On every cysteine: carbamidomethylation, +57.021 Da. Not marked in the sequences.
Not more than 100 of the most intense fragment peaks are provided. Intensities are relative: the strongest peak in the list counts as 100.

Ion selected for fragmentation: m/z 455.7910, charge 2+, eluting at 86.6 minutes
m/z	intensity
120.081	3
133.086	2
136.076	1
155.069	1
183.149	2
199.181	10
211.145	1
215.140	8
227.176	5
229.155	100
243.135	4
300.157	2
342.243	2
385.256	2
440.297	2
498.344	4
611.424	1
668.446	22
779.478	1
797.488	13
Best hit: IEGLLRPL
Confidence: secure
Alternatives: nothing close
Mods: none
Chemical formula: C42H75N11O11
Calculated monoisotopic mass: 909.5648 Da
Mass error: +3.0 ppm
Neutral mass: 909.567 Da
Order taken from the database: none
Explained peaks:
199.181	internal LL-CO
211.145	y2-H2O
215.140	a2
227.176	internal LL
229.155	y2
243.135	b2
300.157	b3
385.256	y3
440.297	internal GLLR
498.344	y4
611.424	y5
668.446	y6
779.478	b7
797.488	y7

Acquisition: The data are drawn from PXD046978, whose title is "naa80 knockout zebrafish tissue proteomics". The sample was obtained from Danio rerio. Sample conditions: material: gut; genotype: wild type. The protease used was trypsin. The instrument was Orbitrap Exploris 480, and the fragmentation method was HCD.